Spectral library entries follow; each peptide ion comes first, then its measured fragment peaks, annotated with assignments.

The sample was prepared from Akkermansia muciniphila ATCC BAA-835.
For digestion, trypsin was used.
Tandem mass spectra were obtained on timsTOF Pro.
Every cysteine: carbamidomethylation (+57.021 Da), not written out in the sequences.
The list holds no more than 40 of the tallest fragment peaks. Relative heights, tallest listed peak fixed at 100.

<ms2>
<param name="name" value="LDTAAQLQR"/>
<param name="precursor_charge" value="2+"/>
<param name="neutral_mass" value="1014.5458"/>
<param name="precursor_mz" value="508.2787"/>
<peak_mz>201.125 229.119 242.115 268.126 270.108 286.148 288.120 303.178 312.155 330.165 354.181 355.197 359.156 383.193 399.232 401.204 416.260 427.223 454.227 472.239 485.274 527.292 544.318 598.329 600.296 615.354 669.365 686.392 712.378 750.419 769.434 770.412 787.406 787.439 867.434 884.455 902.466 979.521 997.540 1014.547</peak_mz>
<y>2 10 2 2 2 2 2 8 9 12 2 6 4 6 3 5 17 2 2 3 2 6 44 7 2 100 6 65 4 2 9 3 2 88 2 22 48 3 14 9</y>
<assignment>"a2" "b2" "" "" "int(DTA-H2O)" "y2-NH3" "int(DTA)" "y2" "b3-H2O" "b3" "" "" "int(DTAA)" "b4-H2O" "y3-NH3" "b4" "y3" "" "b5-H2O" "b5" "" "y4-NH3" "y4" "y5-NH3" "b6" "y5" "y6-NH3" "y6" "" "" "y7-H2O" "y7-NH3" "" "y7" "" "y8-H2O" "y8" "" "" ""</assignment>
</ms2>
Reliability: confident

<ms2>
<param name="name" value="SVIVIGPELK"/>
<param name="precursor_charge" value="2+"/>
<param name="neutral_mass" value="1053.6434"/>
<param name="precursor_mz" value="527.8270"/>
<peak_mz>213.161 260.198 282.181 300.191 329.173 340.185 356.726 356.745 357.209 369.203 369.215 397.205 399.217 399.257 402.232 434.775 478.264 482.292 486.293 510.294 512.346 525.297 543.312 581.361 609.357 615.384 627.368 649.368 656.355 656.376 656.396 711.434 755.463 808.451 843.472 868.548 869.527 967.445 1011.468 1054.592</peak_mz>
<y>9 3 4 20 3 2 4 2 3 2 2 9 3 16 2 2 2 2 14 6 5 3 72 3 6 2 2 3 3 3 100 11 62 2 5 50 3 7 5 4</y>
<assignment>"int(VI)" "y2" "b3-H2O" "b3" "" "int(PEL)" "" "" "" "" "" "int(IGPE)" "" "b4" "" "y8++" "" "" "y4" "" "b5" "y5-H2O" "y5" "" "" "" "" "" "" "" "y6" "" "y7" "" "" "y8" "" "" "" ""</assignment>
</ms2>
Reliability: confident